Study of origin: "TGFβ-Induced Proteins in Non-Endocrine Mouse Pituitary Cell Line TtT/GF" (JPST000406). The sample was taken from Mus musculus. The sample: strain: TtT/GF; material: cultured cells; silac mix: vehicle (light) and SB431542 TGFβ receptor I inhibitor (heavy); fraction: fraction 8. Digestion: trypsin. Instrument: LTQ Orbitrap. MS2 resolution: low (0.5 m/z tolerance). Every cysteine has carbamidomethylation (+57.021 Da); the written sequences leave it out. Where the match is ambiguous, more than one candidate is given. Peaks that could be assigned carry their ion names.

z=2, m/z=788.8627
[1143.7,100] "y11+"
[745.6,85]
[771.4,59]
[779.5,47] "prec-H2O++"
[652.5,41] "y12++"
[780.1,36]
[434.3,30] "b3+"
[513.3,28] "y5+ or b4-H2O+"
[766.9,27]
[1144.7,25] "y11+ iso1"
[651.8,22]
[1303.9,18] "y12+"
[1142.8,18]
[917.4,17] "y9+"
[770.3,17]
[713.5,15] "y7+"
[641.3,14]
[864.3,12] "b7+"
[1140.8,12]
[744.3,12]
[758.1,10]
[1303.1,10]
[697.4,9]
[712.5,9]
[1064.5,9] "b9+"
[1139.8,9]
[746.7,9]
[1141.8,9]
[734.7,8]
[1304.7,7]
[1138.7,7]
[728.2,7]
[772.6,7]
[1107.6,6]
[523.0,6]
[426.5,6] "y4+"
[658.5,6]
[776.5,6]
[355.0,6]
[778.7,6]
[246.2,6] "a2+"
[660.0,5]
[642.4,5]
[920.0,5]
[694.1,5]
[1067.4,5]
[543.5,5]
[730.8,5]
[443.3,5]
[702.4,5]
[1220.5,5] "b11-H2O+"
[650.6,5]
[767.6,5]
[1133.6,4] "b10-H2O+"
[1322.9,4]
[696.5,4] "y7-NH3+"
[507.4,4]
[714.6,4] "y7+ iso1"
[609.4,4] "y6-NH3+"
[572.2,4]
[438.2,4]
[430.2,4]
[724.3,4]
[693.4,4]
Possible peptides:
* CLCPEGFSLSSTGR[+6.0201]: strong
Monoisotopic mass: 1575.7117 Da
Explained intensity: 42%
Cleavages seen: 6 of 13
Protein match: Fibrillin-1 (Fbn1, Q61554)
Position in protein: 2040-2053